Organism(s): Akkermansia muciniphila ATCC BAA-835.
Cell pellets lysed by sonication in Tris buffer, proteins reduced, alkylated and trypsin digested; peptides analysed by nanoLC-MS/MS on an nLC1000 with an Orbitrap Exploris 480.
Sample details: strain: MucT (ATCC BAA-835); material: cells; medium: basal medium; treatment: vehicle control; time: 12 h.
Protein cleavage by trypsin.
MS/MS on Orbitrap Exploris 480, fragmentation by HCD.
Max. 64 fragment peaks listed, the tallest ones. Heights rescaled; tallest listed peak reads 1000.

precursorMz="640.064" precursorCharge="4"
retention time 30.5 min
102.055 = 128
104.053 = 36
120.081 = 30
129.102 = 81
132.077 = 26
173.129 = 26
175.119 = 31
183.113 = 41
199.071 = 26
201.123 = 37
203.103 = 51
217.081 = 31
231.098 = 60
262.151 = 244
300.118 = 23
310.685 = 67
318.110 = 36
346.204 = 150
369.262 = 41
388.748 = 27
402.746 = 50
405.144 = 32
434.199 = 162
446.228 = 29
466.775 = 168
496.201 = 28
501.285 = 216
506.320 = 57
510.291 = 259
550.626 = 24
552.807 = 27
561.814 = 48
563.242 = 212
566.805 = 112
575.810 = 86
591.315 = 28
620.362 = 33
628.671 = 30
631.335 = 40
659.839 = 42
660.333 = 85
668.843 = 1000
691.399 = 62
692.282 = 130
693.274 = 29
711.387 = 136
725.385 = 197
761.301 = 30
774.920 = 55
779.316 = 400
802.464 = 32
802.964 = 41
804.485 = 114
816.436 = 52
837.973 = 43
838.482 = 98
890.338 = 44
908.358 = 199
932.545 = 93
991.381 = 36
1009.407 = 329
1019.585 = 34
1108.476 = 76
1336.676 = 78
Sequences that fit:
- RLVHNALQSMEGIVTESEEGDSR - 0.99
Mods: none
Monoisotopic mass: 2556.2238 Da
Backbone bonds with an ion: 18 of 22
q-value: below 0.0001
Source protein: KH domain-containing protein (CXT95_09190, A0A2N8HZ16)
Organism: Akkermansia muciniphila
Precursor neutral mass: 2556.227 Da
Assignments: 102.06 = immonium E, 104.05 = immonium M, 173.13 = VT-CO internal, 175.12 = y1, 183.11 = VT-H2O internal, 199.07 = ES-H2O internal, 201.12 = VT internal, 203.10 = TE-CO internal, 217.08 = ES internal, 231.10 = TE internal, 262.15 = y2, 310.69 = b5++, 318.11 = MEG internal, 346.20 = b6++, 369.26 = b3, 402.75 = b7++, 405.14 = SMEG internal, 434.20 = y4, 446.23 = b12+++, 466.78 = b8++, 496.20 = y9-H2O++, 501.29 = b9-H2O++, 506.32 = b4, 510.29 = b9++, 550.63 = b15+++, 563.24 = y5, 566.81 = b10-H2O++, 575.81 = b10++, 620.36 = b5, 659.84 = b12-H2O++, 660.33 = b12-NH3++, 668.84 = b12++, 691.40 = b6, 692.28 = y6, 725.39 = b13++, 761.30 = y7-H2O, 774.92 = b14++, 779.32 = y7, 804.49 = b7, 816.44 = b15-H2O++, 908.36 = y8, 932.55 = b8, 1009.41 = y9, 1108.48 = y10, 1336.68 = b12